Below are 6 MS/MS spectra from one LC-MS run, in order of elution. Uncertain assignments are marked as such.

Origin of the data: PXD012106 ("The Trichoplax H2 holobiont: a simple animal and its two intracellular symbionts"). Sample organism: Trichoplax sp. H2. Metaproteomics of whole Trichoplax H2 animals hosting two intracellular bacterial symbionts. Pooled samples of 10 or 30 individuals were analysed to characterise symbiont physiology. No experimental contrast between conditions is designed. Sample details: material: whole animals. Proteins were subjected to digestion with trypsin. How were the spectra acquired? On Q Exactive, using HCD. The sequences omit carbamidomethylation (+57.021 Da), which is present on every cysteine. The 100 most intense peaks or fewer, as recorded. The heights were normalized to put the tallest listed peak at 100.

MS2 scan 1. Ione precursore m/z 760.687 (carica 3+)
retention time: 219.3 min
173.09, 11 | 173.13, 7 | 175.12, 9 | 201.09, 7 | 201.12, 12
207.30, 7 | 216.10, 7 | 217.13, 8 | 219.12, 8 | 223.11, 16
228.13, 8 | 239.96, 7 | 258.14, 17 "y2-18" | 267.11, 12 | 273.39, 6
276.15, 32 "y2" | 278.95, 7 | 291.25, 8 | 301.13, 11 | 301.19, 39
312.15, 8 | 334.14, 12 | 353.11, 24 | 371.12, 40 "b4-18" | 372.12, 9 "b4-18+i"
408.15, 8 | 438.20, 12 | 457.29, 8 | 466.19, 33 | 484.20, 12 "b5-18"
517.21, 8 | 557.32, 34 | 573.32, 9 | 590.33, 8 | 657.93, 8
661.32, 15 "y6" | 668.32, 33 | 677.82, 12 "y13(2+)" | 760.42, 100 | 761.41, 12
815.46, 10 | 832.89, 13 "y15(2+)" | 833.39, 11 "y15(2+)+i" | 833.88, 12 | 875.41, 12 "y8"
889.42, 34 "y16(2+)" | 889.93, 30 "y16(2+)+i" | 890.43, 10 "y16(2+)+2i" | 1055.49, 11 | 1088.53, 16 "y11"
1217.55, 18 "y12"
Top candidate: EGDSILFYHEGGVDVGNVDEK selected as M+1
Conf.: high
Bond coverage: 8 of 20
Order taken from the database: E1-I5, F7-Y8, G11-V13, D14-V15, G16-D19, E20-K21

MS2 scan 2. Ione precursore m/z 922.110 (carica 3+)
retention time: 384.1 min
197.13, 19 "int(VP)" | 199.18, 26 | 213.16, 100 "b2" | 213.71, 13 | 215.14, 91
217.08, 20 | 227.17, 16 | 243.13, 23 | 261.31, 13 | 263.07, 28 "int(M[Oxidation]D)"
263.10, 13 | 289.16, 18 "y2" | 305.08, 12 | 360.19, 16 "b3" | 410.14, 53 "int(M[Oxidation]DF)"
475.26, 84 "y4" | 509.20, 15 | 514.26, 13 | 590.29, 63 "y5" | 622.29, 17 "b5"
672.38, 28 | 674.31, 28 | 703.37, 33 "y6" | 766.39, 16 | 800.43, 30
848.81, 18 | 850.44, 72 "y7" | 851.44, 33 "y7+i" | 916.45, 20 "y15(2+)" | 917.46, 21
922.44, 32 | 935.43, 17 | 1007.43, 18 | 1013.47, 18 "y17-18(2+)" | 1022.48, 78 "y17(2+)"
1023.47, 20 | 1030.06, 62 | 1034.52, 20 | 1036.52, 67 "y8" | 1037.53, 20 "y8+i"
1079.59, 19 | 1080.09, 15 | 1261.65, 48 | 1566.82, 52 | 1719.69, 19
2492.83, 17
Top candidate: LVM[Oxidation]DFVPN[Deamidated]HTSDLNQWFIDSVNR
Conf.: low
Close rivals: LVM[Oxidation]DFVPNHTSDLNQWFIDSVNR selected as M+1 (very low); LVM[Oxidation]DFVPNHTSDLN[Deamidated]QWFIDSVNR (very low)

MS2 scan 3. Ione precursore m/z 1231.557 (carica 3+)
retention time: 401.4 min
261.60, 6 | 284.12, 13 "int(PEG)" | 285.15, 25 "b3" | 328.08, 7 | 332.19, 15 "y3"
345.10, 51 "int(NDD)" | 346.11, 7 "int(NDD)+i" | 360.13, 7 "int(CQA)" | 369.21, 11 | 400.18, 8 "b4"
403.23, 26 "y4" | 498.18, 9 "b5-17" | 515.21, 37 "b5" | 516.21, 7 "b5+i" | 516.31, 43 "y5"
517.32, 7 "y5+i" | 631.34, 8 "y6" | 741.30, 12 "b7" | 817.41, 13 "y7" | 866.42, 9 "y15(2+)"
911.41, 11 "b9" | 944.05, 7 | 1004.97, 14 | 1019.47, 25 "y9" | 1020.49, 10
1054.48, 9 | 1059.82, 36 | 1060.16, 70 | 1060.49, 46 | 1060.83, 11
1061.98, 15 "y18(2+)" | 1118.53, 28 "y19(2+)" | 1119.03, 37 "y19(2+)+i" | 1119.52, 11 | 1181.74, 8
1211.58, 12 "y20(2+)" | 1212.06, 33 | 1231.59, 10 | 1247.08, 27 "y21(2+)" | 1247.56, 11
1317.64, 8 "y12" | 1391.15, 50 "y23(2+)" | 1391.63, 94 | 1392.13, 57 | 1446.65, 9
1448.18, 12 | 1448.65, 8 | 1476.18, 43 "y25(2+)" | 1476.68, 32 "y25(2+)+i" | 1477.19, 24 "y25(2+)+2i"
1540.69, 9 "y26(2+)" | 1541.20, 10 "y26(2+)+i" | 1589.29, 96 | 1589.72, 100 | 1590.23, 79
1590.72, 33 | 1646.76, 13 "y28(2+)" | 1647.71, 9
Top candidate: AVNDDPEGICQAWLDFEREEGQLSDWDIANAK selected as M+1
Conf.: very high
Bond coverage: 18 of 31
Order taken from the database: A1-N3, G8-I9, C10-Q11, D15-E17, R18-E20, G21-L23, S24-D25, N30-K32

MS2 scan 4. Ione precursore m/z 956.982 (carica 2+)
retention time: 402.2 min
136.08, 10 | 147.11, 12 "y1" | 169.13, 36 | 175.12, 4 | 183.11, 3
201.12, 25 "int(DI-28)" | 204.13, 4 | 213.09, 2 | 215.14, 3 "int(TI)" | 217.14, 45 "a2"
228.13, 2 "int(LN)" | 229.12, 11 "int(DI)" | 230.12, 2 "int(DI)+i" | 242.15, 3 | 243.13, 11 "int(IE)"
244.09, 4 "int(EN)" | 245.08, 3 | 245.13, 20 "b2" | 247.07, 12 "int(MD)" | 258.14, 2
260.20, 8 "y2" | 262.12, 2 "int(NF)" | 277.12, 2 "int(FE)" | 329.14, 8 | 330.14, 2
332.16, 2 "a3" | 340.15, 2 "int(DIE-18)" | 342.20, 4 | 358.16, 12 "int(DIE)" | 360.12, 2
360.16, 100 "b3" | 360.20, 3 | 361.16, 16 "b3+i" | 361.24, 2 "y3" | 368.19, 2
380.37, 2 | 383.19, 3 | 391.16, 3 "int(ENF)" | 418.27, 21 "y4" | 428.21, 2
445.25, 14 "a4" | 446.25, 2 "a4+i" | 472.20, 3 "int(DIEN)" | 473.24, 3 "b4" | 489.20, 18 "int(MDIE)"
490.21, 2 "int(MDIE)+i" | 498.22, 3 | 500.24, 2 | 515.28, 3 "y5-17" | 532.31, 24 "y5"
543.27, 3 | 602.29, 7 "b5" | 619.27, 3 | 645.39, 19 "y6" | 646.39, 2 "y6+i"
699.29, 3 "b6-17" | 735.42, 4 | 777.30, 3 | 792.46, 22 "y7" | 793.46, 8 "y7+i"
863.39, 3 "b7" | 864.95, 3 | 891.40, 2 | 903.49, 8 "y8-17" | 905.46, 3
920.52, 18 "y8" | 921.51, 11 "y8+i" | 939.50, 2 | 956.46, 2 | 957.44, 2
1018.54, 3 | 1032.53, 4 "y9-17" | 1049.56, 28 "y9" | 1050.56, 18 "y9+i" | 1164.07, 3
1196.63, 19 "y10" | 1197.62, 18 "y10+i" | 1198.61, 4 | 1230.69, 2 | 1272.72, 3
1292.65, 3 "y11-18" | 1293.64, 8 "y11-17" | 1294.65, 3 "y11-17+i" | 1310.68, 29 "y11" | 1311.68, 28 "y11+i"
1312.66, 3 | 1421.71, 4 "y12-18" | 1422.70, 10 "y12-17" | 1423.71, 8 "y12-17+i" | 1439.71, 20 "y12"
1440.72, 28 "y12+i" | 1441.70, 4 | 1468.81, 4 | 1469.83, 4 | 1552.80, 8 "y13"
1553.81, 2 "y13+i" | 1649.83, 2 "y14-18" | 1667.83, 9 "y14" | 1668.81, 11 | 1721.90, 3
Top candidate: IMDIENFEQFLNGTIK selected as M+1
Conf.: very high
Bond coverage: 14 of 15
Order taken from the database: I1-M2

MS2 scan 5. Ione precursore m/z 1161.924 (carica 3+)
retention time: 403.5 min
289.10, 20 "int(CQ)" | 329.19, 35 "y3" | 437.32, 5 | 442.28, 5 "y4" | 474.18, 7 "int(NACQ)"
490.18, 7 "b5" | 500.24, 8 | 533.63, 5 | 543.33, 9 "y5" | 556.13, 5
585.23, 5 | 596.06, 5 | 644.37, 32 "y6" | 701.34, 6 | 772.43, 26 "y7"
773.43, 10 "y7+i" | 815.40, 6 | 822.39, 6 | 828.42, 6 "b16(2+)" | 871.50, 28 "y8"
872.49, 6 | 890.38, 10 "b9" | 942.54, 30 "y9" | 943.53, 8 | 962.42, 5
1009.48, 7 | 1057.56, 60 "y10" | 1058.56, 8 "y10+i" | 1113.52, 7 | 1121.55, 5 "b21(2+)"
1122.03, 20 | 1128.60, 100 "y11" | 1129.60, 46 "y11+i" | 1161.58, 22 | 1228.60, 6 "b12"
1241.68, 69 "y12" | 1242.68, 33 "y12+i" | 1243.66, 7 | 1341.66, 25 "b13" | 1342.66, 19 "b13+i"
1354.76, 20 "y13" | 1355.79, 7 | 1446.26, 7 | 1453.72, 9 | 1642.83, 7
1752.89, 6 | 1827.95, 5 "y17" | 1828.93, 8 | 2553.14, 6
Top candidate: DGTDTSQGKPQLISNINACQLIADAVQTTLGPR selected as M+1
Conf.: high
Close rivals: DGTDTSQGKPQLISNIN[Deamidated]ACQLIADAVQTTLGPR (very low)
Bond coverage: 16 of 32
Order taken from the database: D1-T5, S6-K9, P10-L12, S14-I16, N17-Q20, G31-R33

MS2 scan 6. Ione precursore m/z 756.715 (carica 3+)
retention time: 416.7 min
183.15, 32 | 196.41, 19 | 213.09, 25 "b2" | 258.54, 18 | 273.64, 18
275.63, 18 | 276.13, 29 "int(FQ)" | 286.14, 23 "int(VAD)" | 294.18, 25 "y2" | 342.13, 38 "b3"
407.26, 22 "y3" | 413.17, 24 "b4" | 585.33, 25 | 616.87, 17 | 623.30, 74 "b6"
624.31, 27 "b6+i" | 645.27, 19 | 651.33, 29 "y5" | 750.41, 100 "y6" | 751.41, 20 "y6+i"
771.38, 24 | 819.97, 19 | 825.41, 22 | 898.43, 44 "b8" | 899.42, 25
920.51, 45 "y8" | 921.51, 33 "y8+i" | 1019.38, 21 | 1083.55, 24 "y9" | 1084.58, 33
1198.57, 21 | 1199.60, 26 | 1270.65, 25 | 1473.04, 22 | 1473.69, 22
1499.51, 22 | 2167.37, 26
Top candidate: DPEAPIFQVADYGLVEDLFK selected as M+2
Conf.: very high
Bond coverage: 11 of 19
Order taken from the database: D1-P2, P5-I6, F7-Q8, V9-D11, G13-L14, E16-D17, F19-K20